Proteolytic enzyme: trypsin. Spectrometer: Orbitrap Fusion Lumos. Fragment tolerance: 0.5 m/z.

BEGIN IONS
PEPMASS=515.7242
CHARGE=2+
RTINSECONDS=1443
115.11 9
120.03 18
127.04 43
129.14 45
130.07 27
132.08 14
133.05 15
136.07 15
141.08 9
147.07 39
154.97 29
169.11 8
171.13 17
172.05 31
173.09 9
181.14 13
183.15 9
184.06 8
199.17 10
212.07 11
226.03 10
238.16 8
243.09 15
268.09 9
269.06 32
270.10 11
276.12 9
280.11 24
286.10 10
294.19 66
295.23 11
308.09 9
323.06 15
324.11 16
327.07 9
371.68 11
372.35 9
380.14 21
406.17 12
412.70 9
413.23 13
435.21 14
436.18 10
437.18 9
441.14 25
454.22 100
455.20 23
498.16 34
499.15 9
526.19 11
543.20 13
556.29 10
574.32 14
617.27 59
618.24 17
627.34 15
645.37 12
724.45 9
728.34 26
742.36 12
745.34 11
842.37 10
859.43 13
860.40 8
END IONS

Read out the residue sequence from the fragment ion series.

Precursor neutral mass is 1029.434 Da (m/z 515.7242, charge state 2+).

Stepping through the y ions from the C-terminus, beginning from water plus a proton (19.018):
y1 147.07: +128.05 = K/Q
y2 294.19: +147.12 = F
y3 454.22: +160.03 = C(+57.02)
y4 617.27: +163.05 = Y
y5 745.34: +128.07 = K/Q
y6 859.43: +114.09 = N
MH+ - last y ion: 171.01 = a gap that could be G + N

b ions: N-terminus first, starting mass one proton (1.007):
b2 172.05: +171.04 = a gap that could be G + N
b3 286.10: +114.05 = N

Putting the steps together: [171.04 Da]N(K/Q)YC[Carbamidomethyl]F(K/Q). This is not a full sequence.

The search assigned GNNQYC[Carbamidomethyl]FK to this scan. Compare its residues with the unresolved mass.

Gap 171.04 -> GN (171.064)
Calculated mass 1029.434 Da; observed 1029.434 Da.

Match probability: 99%
Peak assignments: 120.03 = F immonium; 129.14 = y1-H2O; 136.07 = Y immonium; 147.07 = y1; 154.97 = b2-NH3; 172.05 = b2; 268.09 = b3-H2O; 269.06 = b3-NH3; 276.12 = y2-H2O; 286.10 = b3; 294.19 = y2; 454.22 = y3; 455.20 = y3 iso1; 617.27 = y4; 618.24 = y4 iso1; 728.34 = y5-NH3; 745.34 = y5; 842.37 = y6-NH3; 859.43 = y6; 860.40 = y6 iso1